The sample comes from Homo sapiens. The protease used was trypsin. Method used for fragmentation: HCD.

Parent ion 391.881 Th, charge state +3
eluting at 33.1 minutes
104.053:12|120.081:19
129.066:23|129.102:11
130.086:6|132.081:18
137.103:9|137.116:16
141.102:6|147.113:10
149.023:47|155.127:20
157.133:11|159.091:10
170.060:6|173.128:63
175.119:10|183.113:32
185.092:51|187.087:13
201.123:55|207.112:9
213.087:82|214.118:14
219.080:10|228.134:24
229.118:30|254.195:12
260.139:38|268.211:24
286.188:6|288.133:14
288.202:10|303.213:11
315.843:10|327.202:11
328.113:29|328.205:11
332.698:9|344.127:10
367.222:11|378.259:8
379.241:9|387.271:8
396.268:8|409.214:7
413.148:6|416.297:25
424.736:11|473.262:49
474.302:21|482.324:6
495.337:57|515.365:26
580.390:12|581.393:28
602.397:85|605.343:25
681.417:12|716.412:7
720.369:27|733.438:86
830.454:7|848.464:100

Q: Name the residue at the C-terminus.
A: That is lysine (K).

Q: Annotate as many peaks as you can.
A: 147.113 is y1; 303.213 is y2; 416.297 is y3; 515.365 is y4; 602.397 is y5; 733.438 is y6; 367.222 is y6(2+); 848.464 is y7; 424.736 is y7(2+); 473.262 is y8(2+); 315.843 is y8(3+); 229.118 is b2; 129.102 is y1-H2O; 130.086 is y1-NH3; 286.188 is y2-NH3; 716.412 is y6-NH3; 830.454 is y7-H2O; 201.123 is a2; 328.113 is internal DPD; 344.127 is internal PDM; 104.053 is imm(M)

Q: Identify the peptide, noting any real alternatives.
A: IDPDMSVLRK
How sure: 0.99